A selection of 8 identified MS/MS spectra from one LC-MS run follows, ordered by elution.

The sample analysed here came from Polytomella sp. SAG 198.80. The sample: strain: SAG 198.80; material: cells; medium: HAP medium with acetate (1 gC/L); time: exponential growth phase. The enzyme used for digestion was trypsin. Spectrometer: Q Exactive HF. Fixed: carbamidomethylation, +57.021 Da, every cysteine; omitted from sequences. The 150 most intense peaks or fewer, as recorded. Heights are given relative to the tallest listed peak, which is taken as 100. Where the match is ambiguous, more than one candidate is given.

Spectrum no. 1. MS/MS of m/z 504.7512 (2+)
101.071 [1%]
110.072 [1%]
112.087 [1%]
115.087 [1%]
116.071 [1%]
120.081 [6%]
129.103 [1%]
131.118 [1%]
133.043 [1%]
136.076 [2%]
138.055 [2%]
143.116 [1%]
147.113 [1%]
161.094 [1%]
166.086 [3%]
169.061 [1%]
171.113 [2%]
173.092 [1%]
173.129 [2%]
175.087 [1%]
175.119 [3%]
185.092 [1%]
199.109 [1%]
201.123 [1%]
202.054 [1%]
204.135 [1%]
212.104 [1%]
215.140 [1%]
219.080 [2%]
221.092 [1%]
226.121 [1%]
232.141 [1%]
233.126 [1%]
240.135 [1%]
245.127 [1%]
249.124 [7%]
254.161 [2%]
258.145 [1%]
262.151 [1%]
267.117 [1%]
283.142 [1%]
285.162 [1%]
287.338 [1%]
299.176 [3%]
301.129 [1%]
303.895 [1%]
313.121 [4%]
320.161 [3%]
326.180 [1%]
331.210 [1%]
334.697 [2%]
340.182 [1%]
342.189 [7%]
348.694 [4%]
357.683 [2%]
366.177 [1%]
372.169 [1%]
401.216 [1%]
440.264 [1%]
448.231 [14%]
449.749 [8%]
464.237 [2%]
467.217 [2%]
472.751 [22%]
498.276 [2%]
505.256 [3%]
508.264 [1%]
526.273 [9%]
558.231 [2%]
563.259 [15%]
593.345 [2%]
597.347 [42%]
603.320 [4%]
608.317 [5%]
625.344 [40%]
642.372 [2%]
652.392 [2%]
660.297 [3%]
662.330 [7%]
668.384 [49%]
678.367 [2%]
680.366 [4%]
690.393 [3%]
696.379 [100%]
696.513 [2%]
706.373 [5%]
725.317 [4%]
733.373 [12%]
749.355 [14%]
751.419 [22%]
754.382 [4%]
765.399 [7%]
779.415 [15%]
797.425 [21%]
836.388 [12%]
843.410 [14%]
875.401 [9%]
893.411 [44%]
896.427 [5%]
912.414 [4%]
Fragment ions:
ion	m/z
y1 +F	166.09
y2 +M(ox)	313.12
b3 +ANR	342.19
b5 +PS	526.27
b6 +V	625.34
b7 +A	696.38
b7^2	348.69
b8 +M(ox)	843.41
y2-CH4SO	249.12
y3-CH4SO	320.16
b2-NH3	169.06
b5-H2O	508.26
b6-NH3	608.32
b7-H2O	678.37
b7-NH3^2	340.18
b8-CH4SO	779.42
a5	498.28
a6	597.35
a7	668.38
precursor-CH4SO^2	472.75
int(SVA-H2O)	240.14
int(SVA)	258.15
int(RPSV)	440.26
immonium R-NH3	112.09
immonium F	120.08
Top hit: ANRPSVAM(ox)F (confidence 0.99)
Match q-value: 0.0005
Observed mass: 1007.488 Da

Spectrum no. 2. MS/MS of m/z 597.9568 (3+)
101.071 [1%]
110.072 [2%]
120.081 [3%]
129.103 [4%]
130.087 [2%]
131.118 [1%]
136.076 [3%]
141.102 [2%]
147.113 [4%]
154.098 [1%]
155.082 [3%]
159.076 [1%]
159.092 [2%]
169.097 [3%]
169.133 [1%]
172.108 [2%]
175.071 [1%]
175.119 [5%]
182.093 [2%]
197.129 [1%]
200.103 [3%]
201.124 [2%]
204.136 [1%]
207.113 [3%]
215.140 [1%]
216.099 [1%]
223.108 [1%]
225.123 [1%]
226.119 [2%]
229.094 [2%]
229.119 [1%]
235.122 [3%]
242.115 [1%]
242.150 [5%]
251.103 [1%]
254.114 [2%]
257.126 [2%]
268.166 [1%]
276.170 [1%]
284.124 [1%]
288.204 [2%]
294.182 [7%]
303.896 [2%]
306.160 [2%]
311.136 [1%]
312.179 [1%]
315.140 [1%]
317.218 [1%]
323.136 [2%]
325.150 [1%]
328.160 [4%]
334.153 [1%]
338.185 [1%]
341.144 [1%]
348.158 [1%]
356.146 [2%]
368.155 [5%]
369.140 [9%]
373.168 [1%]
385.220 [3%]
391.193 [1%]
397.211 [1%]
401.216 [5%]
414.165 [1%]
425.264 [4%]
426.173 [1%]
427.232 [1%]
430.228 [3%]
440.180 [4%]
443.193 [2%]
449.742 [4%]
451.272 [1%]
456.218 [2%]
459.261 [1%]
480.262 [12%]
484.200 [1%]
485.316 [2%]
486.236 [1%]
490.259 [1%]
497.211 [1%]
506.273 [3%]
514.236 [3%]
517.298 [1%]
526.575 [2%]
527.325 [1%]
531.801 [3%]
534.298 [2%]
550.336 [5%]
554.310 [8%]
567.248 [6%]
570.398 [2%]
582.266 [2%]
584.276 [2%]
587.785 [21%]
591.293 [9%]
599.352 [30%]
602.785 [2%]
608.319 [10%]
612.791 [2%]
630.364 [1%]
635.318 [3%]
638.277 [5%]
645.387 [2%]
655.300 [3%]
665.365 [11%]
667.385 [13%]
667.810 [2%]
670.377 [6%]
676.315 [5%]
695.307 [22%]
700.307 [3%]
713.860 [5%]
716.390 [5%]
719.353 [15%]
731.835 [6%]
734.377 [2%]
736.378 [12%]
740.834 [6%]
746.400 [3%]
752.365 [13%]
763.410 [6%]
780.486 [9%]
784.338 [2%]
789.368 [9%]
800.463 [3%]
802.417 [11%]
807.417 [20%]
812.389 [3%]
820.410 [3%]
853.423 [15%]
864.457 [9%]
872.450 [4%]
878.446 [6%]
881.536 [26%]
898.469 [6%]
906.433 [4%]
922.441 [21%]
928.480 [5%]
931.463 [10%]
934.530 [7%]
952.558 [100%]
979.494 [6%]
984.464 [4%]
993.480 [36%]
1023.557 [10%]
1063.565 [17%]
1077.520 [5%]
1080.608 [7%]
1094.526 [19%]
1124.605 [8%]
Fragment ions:
ion	m/z
y1 +R	175.12
y2 +Y	338.19
y3 +I	451.27
y4 +V	550.34
y5 +D	665.37
y6 +H	802.42
y7 +E	931.46
y8 +Y	1094.53
y10^2 +EQ	676.32
y11^2 +E	740.83
y12^2 +P	789.37
y12^3	526.58
b2 +LT	215.14
y8-NH3	1077.52
y9-H2O^2	602.79
y10-NH3^2	667.81
y11-H2O^2	731.84
b2-H2O	197.13
b3-H2O	294.18
immonium Q	101.07
immonium H	110.07
immonium Y	136.08
Top hit: LTPEEQYEHDVIYR (confidence 0.90)
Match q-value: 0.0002
Observed mass: 1790.849 Da

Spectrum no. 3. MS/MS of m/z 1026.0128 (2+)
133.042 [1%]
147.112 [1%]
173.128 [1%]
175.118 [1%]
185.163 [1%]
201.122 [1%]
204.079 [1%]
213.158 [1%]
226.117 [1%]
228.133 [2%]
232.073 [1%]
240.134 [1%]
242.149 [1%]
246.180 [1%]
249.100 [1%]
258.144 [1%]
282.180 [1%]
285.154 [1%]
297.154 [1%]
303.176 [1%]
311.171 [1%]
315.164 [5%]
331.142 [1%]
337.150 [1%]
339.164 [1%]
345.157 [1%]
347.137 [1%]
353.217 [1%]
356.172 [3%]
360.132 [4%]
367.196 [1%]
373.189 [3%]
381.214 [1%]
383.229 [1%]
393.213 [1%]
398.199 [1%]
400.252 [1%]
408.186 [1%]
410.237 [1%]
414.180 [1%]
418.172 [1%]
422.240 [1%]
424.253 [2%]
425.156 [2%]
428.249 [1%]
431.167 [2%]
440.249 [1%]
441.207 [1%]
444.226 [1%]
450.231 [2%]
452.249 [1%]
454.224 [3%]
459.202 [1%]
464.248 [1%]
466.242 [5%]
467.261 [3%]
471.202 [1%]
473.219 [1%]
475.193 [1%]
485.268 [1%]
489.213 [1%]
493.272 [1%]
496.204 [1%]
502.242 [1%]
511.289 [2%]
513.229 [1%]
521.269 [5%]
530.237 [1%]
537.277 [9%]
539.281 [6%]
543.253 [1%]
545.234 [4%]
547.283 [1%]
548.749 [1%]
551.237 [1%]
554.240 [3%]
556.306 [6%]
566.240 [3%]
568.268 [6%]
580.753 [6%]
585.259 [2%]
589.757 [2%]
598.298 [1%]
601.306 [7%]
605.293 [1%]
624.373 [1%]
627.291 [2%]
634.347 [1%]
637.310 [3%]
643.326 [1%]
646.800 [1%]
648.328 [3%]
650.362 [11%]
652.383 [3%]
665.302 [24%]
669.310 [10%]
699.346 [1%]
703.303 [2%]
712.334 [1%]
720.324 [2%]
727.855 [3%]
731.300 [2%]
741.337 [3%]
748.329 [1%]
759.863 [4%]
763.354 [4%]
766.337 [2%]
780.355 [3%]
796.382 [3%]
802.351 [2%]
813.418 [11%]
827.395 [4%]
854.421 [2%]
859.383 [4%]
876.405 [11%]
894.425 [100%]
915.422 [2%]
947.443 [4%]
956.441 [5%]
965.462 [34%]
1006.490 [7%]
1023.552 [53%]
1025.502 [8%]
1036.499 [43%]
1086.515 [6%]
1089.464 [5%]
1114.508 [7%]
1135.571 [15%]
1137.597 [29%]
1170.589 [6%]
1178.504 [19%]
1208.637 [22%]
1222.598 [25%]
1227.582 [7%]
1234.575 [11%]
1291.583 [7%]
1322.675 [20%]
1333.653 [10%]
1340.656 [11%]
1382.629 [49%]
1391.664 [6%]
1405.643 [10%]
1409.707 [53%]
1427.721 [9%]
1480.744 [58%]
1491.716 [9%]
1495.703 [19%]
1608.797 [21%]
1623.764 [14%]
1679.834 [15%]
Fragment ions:
ion	m/z
y1 +K	147.11
y3 +GY	367.20
y4 +S	454.22
y5 +N	568.27
y6 +T	669.31
y8 +PQ	894.43
y9 +A	965.46
y10 +A	1036.50
y11 +V	1135.57
y12 +S	1222.60
y13 +C	1382.63
y14 +I	1495.70
y16 +GA	1623.76
b2 +SL	201.12
b3 +N	315.16
b4 +L	428.25
b5 +G	485.27
b6 +A	556.31
y5-NH3	551.24
y8-H2O	876.41
y9-H2O	947.44
b3-H2O	297.15
b4-H2O	410.24
b5-H2O	467.26
b6-NH3	539.28
a2	173.13
a4	400.25
int(AAP)	240.13
int(LGA)	242.15
int(SVA)	258.14
int(NLG)	285.15
int(AIC)	345.16
int(CSV)	347.14
int(APQT)	398.20
int(CSVA)	418.17
int(PQTN)	441.21
int(PQTNSG)	585.26
immonium C(cam)	133.04
Top hit: SLNLGAICSVAAPQTNSGYK (confidence 0.99)
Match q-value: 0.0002
Observed mass: 2050.011 Da

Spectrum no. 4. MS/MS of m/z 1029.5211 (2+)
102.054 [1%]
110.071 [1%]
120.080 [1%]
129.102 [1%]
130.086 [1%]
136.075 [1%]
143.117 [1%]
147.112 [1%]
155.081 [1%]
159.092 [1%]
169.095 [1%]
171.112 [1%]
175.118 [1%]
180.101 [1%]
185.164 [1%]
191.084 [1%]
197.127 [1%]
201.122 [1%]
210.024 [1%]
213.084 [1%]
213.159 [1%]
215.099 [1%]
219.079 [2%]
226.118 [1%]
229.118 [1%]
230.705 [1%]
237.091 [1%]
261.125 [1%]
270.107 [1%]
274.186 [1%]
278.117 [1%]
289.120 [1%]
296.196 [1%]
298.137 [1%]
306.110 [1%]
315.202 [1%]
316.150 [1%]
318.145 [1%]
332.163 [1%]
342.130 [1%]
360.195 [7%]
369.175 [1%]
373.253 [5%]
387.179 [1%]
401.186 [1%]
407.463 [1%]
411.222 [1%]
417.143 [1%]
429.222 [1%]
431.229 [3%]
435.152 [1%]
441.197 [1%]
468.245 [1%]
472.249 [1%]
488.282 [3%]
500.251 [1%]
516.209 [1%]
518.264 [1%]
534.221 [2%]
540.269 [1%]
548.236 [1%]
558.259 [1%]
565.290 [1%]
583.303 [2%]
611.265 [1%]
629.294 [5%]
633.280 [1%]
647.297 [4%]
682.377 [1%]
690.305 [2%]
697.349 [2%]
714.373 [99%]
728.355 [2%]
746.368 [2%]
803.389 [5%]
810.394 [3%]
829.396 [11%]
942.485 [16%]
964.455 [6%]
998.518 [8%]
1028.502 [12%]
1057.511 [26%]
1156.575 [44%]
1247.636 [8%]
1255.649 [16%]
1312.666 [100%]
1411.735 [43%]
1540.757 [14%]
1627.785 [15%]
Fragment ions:
ion	m/z
y1 +R	175.12
y2 +V	274.19
y3 +V	373.25
y4 +D	488.28
y6 +PE	714.37
y7 +D	829.40
y8 +I	942.49
y9 +D	1057.51
y10 +V	1156.58
y11 +V	1255.65
y12 +G	1312.67
y13 +V	1411.74
y14 +E	1540.76
y15 +S	1627.79
b2 +VI	213.16
b3 +M(ox)	360.20
b4 +A	431.23
b5 +S	518.26
b6 +E	647.30
b7 +V	746.37
b8 +G	803.39
y6-NH3	697.35
b3-CH4SO	296.20
b5-H2O	500.25
b6-CH4SO	583.30
b6-H2O	629.29
b7-CH4SO	682.38
b7-H2O	728.36
a2	185.16
int(M(ox)A-CO)	191.08
int(EV-CO)	201.12
int(DP)	213.08
int(VD)	215.10
int(M(ox)A)	219.08
int(EV)	229.12
int(IM(ox))	261.13
int(SEV-H2O)	298.14
int(M(ox)AS)	306.11
int(SEV)	316.15
int(IM(ox)A)	332.16
int(DPE)	342.13
int(M(ox)ASE)	435.15
int(DIDP)	441.20
immonium E	102.05
Top hit: VIM(ox)ASEVGVVDIDPEDVVR (confidence 0.99)
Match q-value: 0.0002
Observed mass: 2057.028 Da

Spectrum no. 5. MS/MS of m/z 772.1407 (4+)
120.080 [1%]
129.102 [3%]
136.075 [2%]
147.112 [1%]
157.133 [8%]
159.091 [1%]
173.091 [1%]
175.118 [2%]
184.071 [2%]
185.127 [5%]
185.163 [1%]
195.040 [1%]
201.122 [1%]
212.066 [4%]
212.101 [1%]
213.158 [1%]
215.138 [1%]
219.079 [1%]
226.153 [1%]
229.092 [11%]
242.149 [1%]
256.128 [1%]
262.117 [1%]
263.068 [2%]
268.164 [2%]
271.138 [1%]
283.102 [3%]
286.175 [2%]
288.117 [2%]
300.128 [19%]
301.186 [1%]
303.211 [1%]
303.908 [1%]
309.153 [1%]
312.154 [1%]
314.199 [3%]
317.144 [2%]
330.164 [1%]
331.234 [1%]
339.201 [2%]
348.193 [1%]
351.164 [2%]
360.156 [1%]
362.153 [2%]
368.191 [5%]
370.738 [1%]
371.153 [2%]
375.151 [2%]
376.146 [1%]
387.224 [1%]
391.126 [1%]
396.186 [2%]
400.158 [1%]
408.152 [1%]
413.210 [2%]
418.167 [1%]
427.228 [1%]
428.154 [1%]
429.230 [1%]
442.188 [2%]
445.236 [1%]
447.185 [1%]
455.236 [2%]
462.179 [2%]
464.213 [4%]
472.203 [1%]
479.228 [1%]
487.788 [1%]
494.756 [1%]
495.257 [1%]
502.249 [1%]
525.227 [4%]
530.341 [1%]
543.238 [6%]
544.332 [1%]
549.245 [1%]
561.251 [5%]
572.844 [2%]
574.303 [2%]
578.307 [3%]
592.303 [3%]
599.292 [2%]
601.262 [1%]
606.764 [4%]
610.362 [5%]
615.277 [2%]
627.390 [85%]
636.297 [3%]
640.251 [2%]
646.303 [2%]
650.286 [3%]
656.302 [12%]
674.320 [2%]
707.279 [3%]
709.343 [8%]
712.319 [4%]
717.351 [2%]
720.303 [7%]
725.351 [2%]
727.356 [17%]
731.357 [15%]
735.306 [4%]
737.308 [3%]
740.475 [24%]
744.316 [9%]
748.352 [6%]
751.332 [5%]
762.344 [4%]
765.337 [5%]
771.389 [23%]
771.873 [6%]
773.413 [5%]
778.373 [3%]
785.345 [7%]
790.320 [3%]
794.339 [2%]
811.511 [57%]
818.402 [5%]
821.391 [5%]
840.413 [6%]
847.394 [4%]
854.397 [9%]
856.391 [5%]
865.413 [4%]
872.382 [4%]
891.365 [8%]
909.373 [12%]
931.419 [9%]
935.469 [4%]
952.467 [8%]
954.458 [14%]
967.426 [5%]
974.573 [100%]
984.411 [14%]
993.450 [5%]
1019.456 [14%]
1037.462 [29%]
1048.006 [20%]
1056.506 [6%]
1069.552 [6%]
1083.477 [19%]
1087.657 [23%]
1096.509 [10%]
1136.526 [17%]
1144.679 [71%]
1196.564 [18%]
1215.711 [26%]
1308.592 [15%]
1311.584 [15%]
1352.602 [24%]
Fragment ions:
ion	m/z
y1 +R	175.12
y2 +K	303.21
y4 +NI	530.34
y5 +P	627.39
y5^2	314.20
y6 +I	740.48
y6^2	370.74
y7 +A	811.51
y8 +Y	974.57
y8^2	487.79
y9 +L	1087.66
y9^2	544.33
y10 +G	1144.68
y10^2	572.84
y11 +A	1215.71
b2 +NN	229.09
b3 +A	300.13
b4 +I	413.21
b14^2	748.35
y5-NH3	610.36
b2-NH3	212.07
b3-NH3	283.10
b4-NH3	396.19
b5-NH3	495.26
int(AI-CO)	157.13
int(AI)	185.13
int(IV-CO)	185.16
int(PN)	212.10
int(IV)	213.16
int(M(ox)A)	219.08
int(AGL)	242.15
int(DM(ox))	263.07
int(VGN)	271.14
int(DM(ox)AG)	391.13
int(HFD)	400.16
int(IDM(ox)A)	447.19
int(IGHF)	455.24
int(DNEI)	472.20
immonium F	120.08
immonium Y	136.08
Top hit: NNAIVGNIGHFDNEIDM(ox)AGLYAIPNIKR (confidence 0.90)
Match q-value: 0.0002
Observed mass: 3084.534 Da

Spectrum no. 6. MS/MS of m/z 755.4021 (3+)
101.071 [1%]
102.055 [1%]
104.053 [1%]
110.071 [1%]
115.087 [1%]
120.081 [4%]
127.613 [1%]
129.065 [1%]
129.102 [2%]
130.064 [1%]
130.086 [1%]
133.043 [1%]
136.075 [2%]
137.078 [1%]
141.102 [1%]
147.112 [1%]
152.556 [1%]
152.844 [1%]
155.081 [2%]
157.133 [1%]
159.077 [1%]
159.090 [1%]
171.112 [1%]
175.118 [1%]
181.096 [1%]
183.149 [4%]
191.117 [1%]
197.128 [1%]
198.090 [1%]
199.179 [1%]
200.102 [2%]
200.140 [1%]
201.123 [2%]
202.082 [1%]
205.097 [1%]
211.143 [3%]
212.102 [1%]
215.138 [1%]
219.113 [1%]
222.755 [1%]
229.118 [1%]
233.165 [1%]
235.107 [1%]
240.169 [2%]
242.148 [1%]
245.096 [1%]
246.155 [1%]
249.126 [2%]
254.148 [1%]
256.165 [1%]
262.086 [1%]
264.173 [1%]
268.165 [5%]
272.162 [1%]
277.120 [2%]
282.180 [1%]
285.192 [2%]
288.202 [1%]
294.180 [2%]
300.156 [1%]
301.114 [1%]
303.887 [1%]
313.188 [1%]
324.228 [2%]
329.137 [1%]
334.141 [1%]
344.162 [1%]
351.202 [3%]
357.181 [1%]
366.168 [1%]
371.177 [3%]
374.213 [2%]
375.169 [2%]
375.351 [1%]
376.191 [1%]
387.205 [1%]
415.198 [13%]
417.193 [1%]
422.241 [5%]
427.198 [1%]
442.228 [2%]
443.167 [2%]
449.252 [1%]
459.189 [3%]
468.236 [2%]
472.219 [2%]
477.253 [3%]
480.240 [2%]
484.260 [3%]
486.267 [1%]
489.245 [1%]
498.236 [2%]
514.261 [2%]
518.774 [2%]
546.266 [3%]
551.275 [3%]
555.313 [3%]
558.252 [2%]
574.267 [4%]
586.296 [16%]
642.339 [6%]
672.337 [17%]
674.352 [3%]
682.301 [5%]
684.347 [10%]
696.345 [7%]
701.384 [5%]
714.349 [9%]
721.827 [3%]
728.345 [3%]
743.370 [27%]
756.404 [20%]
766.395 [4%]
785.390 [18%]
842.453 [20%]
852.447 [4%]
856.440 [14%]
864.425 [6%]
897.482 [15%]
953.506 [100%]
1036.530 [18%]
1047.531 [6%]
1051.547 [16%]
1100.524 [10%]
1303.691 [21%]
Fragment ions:
ion	m/z
y1 +K	147.11
y2 +F	294.18
y3 +G	351.20
y4 +A	422.24
y6 +SY	672.34
y7 +A	743.37
y8 +I	856.44
y9 +P	953.51
y9^2	477.25
y10 +M(ox)	1100.52
y13^2 +PGI	684.35
b3 +AAG	200.10
b4 +I	313.19
b6 +TC	574.27
b9 +PIL	897.48
b11 +PG	1051.55
y1-H2O	129.10
y1-NH3	130.09
b8-H2O	766.40
a2	115.09
a4	285.19
a6	546.27
int(AG-CO)	101.07
int(AG)	129.07
int(PG)	155.08
int(AS)	159.08
int(GI)	171.11
int(PI-CO)	183.15
int(IT-H2O)	197.13
int(GF)	205.10
int(PI)	211.14
int(IT)	215.14
int(YA)	235.11
int(AGI)	242.15
int(M(ox)P)	245.10
int(GIT-H2O)	254.15
int(TC)	262.09
int(LPG)	268.17
int(GIT)	272.16
int(PIA)	282.18
int(PIL)	324.23
int(ITC)	375.17
int(PGIM(ox))	415.20
int(ITCP)	472.22
int(CPIL)	484.26
immonium M	104.05
immonium F	120.08
immonium C(cam)	133.04
immonium Y	136.08
immonium Y 13C	137.08
Top hit: AAGITCPILPGIM(ox)PIASYAGFK (confidence 0.99)
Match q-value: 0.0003
Observed mass: 2263.184 Da

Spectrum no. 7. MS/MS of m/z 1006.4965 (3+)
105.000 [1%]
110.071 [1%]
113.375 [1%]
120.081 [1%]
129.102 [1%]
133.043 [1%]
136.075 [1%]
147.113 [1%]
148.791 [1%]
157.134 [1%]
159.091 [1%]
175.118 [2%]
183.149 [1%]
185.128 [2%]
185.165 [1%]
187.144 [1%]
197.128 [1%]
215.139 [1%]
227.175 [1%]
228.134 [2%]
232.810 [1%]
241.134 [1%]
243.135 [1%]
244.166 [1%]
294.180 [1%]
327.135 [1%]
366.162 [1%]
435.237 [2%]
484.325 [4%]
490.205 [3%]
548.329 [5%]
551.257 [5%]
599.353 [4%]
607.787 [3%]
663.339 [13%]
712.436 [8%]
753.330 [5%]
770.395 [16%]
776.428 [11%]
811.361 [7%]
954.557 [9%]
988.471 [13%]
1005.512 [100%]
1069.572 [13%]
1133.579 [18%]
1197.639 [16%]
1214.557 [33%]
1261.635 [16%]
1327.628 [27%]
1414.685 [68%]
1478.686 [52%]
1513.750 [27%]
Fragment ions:
ion	m/z
y1 +R	175.12
y3 +LM(ox)	435.24
y4 +L	548.33
y5 +D	663.34
y6 +I	776.43
y9 +DEL	1133.58
y11 +GA	1261.64
y13 +GC	1478.69
b2 +LA	185.13
b11	1214.56
b11^2	607.79
b12 +I	1327.63
b14^2 +LV	770.40
y8-CH4SO	954.56
y11-CH4SO	1197.64
y13-CH4SO	1414.69
y14-CH4SO	1513.75
b7-NH3	753.33
a2	157.13
int(EL-CO)	215.14
int(IL)	227.18
int(NI)	228.13
int(EL)	243.14
immonium C(cam)	133.04
Top hit: LAEENNVSKDNILVGCGADELIDLLM(ox)R (confidence 0.90)
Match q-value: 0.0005
Observed mass: 3016.468 Da

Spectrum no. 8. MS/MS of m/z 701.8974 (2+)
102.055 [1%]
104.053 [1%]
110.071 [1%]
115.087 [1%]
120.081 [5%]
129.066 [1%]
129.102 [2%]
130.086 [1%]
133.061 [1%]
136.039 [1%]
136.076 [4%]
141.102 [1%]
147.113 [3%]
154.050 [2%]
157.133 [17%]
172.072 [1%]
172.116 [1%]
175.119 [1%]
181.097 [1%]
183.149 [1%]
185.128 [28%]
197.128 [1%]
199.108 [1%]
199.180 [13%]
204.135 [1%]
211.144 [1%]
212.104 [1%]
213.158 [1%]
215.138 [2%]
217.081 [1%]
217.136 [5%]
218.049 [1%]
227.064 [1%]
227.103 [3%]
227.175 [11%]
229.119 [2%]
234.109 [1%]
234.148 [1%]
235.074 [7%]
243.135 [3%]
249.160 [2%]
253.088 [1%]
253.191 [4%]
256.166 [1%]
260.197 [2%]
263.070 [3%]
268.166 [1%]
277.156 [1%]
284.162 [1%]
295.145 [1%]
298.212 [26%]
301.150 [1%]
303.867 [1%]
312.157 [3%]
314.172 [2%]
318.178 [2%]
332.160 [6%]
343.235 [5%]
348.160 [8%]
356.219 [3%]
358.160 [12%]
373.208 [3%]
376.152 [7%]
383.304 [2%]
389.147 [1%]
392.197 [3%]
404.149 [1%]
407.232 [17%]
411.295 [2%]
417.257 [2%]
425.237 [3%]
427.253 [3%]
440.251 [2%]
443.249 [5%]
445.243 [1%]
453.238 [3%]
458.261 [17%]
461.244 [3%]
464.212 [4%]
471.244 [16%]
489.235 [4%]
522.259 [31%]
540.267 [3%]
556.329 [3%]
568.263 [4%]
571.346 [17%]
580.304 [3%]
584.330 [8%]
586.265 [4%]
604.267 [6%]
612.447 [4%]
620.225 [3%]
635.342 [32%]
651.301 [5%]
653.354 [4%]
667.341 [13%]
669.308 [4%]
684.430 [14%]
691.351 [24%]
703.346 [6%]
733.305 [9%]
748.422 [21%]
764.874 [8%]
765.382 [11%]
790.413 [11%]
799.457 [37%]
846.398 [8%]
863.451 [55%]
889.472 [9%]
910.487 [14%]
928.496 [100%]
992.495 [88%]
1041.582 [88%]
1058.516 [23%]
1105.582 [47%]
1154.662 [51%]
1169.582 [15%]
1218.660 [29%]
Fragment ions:
ion	m/z
y1 +K	147.11
y2 +I	260.20
y3 +M(ox)	407.23
y4 +D	522.26
y5 +I	635.34
y6 +I	748.42
y7 +D	863.45
y8 +E	992.50
y9 +L	1105.58
y10 +L	1218.66
b2 +AI	185.13
b3 +L	298.21
b4 +L	411.30
y1-H2O	129.10
y1-NH3	130.09
y3-CH4SO	343.24
y4-CH4SO	458.26
y5-CH4SO	571.35
y6-CH4SO	684.43
y7-CH4SO	799.46
y8-CH4SO	928.50
y9-CH4SO	1041.58
y10-CH4SO	1154.66
a2	157.13
a4	383.30
int(LLE)	356.22
int(LED)	358.16
int(IDM(ox))	376.15
int(LLED)	471.24
int(IIDM(ox))	489.24
immonium E	102.06
immonium M	104.05
Top hit: AILLEDIIDM(ox)IK (confidence 0.99)
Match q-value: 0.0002
Observed mass: 1401.780 Da